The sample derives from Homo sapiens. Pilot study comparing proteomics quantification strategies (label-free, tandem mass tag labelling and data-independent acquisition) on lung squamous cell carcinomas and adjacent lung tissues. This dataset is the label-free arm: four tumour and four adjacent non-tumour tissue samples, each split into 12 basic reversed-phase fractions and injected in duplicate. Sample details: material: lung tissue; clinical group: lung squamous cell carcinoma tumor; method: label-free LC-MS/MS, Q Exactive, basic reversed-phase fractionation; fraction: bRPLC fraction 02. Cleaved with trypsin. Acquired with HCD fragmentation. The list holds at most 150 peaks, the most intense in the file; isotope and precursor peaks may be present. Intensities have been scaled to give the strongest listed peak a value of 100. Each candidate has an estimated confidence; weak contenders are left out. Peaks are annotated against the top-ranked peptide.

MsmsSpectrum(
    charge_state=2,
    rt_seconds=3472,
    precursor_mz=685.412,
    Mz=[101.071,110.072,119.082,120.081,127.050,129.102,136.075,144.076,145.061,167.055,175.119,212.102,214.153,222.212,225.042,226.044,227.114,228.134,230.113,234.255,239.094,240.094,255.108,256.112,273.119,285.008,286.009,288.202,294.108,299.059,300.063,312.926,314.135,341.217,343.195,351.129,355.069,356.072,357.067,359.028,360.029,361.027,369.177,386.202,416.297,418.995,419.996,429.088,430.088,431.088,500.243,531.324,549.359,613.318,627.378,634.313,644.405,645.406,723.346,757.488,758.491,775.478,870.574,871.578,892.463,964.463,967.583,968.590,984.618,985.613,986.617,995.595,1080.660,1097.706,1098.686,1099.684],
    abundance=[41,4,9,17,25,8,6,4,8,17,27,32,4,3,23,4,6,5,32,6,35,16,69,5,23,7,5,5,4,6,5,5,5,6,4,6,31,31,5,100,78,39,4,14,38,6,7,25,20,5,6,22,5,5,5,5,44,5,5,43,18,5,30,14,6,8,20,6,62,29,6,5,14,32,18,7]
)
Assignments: y1 +R = 175.119, y2 +L = 288.202, y3 +K = 416.297, y4 +D = 531.324, y5 +L = 644.405, y6 +L = 757.488, y7 +L = 870.574, y8 +N = 984.618, y9 +L = 1097.706, y9^2 = 549.359, b1 +[Carbamyl]-T = 145.061, b2 +Q = 273.119, b3 +L = 386.202, b4 +N = 500.243, y5-17 = 627.378, y8-17 = 967.583, y9-17 = 1080.660, b2-18 = 255.108, b3-17 = 369.177, internal-LN = 228.134, internal-LNL = 341.217, Q immonium = 101.071, b2-18 13C = 256.112, y5 13C = 645.406, y6 13C = 758.491, y7 13C = 871.578, y8-17 13C = 968.590, y8 13C = 985.613, y8 13C2 = 986.617
Potential peptides:
- [Carbamyl]-TQLNLLLDKLR (almost certain, 99%)
Theoretical neutral mass: 1368.8089 Da | Explained intensity: 46% | Source protein: Unconventional myosin-VI (MYO6, Q9UM54) | Location: 649-659 | Organism: Homo sapiens | Neutral mass: 1368.809 Da